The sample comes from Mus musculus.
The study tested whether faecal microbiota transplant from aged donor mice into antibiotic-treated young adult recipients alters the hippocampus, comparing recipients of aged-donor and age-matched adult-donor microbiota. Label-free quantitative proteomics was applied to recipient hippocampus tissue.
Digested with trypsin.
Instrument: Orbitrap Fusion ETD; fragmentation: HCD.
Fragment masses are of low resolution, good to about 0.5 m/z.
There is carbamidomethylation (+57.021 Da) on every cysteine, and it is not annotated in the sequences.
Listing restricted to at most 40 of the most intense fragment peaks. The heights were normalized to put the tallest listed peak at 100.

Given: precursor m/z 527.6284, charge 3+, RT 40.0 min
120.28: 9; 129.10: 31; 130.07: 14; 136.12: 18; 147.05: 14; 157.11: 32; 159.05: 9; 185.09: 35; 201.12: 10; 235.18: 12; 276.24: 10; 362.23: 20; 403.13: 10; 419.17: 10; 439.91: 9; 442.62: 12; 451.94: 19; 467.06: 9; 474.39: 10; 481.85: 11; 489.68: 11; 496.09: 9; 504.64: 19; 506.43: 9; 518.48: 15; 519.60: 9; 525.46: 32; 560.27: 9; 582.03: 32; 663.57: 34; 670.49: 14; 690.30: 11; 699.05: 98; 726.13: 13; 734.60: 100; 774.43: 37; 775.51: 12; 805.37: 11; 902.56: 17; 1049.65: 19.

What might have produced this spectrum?
IAAYLFKGNNRWK 0.99

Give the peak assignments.
- 734.60: y12(2+)
- 699.05: y11(2+)
- 774.43: y6
- 185.09: b2
- 663.57: y10(2+)
- 157.11: a2
- 525.46: y8(2+)
- 582.03: y9(2+)
- 129.10: y1-18
- 1049.65: y8
- 451.94: y7(2+)
- 136.12: imm. Y
- 902.56: y7
- 147.05: y1
- 775.51: y6 isotope
- 489.68: b9(2+)
- 419.17: b4
- 120.28: imm. F
- 159.05: imm. W